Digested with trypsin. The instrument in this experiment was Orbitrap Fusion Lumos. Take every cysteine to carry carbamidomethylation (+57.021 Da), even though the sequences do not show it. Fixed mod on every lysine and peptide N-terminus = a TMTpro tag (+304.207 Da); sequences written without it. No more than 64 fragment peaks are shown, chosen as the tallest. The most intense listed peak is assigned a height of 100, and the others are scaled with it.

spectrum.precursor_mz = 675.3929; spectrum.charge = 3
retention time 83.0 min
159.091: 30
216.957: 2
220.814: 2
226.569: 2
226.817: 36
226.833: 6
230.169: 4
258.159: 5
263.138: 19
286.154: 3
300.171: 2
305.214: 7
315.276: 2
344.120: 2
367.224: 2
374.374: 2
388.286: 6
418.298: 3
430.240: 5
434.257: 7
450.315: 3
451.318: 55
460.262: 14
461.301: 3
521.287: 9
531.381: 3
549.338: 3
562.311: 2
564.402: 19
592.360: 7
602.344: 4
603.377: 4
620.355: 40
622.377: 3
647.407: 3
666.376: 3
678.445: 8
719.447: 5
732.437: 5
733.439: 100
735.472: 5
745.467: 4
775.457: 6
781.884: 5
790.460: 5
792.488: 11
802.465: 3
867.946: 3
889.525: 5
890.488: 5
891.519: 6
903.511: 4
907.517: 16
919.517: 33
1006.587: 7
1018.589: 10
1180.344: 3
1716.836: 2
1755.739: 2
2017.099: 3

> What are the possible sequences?
* ESVIWVVDGGNIK (confidence 0.99)

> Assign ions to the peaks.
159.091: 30 imm. W
216.957: 2 n/a
220.814: 2 n/a
226.569: 2 n/a
226.817: 36 n/a
226.833: 6 n/a
230.169: 4 n/a
258.159: 5 int WV-CO
263.138: 19 n/a
286.154: 3 int WV
300.171: 2 int IW
305.214: 7 intact tag
315.276: 2 n/a
344.120: 2 int DGGN
367.224: 2 n/a
374.374: 2 n/a
388.286: 6 n/a
418.298: 3 n/a
430.240: 5 n/a
434.257: 7 b1
450.315: 3 n/a
451.318: 55 y1
460.262: 14 n/a
461.301: 3 n/a
521.287: 9 b2
531.381: 3 n/a
549.338: 3 n/a
562.311: 2 n/a
564.402: 19 y2
592.360: 7 a3
602.344: 4 b3-H2O
603.377: 4 n/a
620.355: 40 b3
622.377: 3 n/a
647.407: 3 n/a
666.376: 3 n/a
678.445: 8 y3
719.447: 5 n/a
732.437: 5 n/a
733.439: 100 b4
735.472: 5 y4
745.467: 4 n/a
775.457: 6 y5-NH3
781.884: 5 n/a
790.460: 5 n/a
792.488: 11 y5
802.465: 3 n/a
867.946: 3 n/a
889.525: 5 n/a
890.488: 5 y6-NH3
891.519: 6 a5
903.511: 4 n/a
907.517: 16 y6
919.517: 33 b5
1006.587: 7 y7
1018.589: 10 b6
1180.344: 3 n/a
1716.836: 2 n/a
1755.739: 2 n/a
2017.099: 3 n/a

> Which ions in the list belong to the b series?
b1, b2, b3, b4, b5 and b6.

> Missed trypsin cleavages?
Zero.

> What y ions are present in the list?
y1, y2, y3, y4, y5, y6 and y7.